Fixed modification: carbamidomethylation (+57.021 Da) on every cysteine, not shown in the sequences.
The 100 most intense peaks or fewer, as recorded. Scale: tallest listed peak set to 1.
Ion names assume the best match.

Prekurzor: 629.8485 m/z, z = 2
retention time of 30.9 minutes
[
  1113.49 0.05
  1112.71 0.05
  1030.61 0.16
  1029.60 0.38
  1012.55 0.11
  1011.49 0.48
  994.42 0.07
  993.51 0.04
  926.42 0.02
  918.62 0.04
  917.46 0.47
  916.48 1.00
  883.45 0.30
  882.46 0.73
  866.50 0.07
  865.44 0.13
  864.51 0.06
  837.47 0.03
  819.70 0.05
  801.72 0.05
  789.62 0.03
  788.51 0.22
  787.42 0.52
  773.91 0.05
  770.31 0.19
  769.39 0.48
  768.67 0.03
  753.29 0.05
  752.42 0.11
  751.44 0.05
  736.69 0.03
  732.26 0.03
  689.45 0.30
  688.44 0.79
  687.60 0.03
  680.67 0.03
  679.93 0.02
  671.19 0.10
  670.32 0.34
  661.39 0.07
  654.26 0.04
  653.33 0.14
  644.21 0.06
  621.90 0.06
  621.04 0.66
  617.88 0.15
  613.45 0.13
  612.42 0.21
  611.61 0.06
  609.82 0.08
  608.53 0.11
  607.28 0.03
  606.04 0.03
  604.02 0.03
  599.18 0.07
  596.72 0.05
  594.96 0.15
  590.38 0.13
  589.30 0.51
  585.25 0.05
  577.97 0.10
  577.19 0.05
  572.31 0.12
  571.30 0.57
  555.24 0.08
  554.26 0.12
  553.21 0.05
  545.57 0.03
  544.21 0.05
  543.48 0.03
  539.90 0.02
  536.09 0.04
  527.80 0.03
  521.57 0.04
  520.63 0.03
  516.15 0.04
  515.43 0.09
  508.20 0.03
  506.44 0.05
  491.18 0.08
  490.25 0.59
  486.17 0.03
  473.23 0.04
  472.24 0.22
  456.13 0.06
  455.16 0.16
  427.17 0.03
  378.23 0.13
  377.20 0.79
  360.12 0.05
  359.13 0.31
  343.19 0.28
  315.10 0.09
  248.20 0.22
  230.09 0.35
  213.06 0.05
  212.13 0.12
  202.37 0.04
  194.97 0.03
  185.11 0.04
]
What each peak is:
212.13	b2-H2O
230.09	b2
248.20	y2
315.10	a3
343.19	b3
359.13	y3-H2O
377.20	y3
378.23	y3 iso1
455.16	b4-NH3
456.13	b4-NH3 iso1
472.24	b4 or y4-H2O
490.25	y4
491.18	y4 iso1
515.43	y9++
553.21	b5-H2O
554.26	b5-NH3
571.30	b5
572.31	b5 iso1
589.30	y5
590.38	y5 iso1
621.04	precursor-H2O++
653.33	b6-NH3
654.26	b6-NH3 iso1
670.32	b6
671.19	b6 iso1
688.44	y6
689.45	y6 iso1
751.44	b7-H2O
752.42	b7-NH3
753.29	b7-NH3 iso1
769.39	b7
770.31	b7 iso1
787.42	y7
788.51	y7 iso1
864.51	b8-H2O
865.44	b8-NH3
866.50	b8-NH3 iso1
882.46	b8
883.45	b8 iso1
916.48	y8
917.46	y8 iso1
993.51	b9-H2O
994.42	b9-NH3
1011.49	b9
1029.60	y9
1030.61	y9 iso1
1112.71	b10
Best match: DNIEVVVLETK, near certain
Mods: none
Matched intensity: 82%
Backbone bonds with an ion: 9 of 10
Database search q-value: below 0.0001
Precursor neutral mass: 1257.682 Da
Residues the ladder does not order: D1-N2

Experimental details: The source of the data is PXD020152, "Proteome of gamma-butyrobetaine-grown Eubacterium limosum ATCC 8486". The origin of the sample is Eubacterium limosum. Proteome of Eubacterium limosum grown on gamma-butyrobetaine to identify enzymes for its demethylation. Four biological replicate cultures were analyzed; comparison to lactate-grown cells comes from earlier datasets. The sample: strain: ATCC 8486; genome: CP019962.1; material: cells; treatment: gamma-butyrobetaine as growth substrate; dose: 50 mM; medium: defined anaerobic low salt medium. The peptides result from digestion with trypsin. Instrument: Orbitrap Fusion. Low-resolution MS/MS; allow 0.5 m/z on fragment masses.